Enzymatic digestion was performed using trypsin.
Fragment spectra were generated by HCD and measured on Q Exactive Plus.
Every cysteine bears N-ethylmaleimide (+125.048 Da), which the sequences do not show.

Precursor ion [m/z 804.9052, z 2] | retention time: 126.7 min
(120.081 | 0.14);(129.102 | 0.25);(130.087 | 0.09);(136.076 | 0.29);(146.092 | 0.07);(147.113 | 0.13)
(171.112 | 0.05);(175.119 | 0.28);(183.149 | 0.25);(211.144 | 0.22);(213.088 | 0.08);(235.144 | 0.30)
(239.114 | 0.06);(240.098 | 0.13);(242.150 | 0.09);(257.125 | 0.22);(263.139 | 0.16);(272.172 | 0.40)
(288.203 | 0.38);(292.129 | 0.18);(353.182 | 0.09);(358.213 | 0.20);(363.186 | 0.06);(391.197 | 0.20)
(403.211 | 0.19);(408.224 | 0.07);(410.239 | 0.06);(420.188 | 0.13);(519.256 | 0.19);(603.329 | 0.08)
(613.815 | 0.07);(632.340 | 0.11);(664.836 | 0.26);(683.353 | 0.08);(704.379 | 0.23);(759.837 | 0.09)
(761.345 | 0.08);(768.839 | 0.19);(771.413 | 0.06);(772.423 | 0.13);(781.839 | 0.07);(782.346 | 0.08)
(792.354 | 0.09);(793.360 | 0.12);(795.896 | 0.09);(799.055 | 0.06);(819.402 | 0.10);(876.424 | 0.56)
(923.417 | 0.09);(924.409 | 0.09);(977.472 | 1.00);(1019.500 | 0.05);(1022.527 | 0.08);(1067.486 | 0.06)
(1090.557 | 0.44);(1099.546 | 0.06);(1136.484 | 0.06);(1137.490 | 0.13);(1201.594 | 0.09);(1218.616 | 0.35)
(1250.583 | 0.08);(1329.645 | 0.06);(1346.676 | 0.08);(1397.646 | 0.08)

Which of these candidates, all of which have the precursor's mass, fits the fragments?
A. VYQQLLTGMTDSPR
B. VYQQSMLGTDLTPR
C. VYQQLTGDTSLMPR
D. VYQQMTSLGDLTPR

Answer: C, VYQQLTGDTSLMPR. Ion types: b and y; matched: 10 for A, 8 for B, 15 for C and 8 for D.

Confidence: 0.99
Peak annotations: Imm-Y at 136.076; y1 at 175.119; a2 at 235.144; int QL at 242.150; int QQ at 257.125; b2 at 263.139; y2 at 272.172; int YQ at 292.129; b3 at 391.197; y3 at 403.211; int YQQ at 420.188; b4 at 519.256; y5 at 603.329; b5 at 632.340; y12-H2O++ at 664.836; y6 at 704.379; prec-H2O++ at 795.896; y7 at 819.402; y8 at 876.424; y9 at 977.472; y10 at 1090.557; y11-NH3 at 1201.594; y11 at 1218.616; y12-NH3 at 1329.645; y12 at 1346.676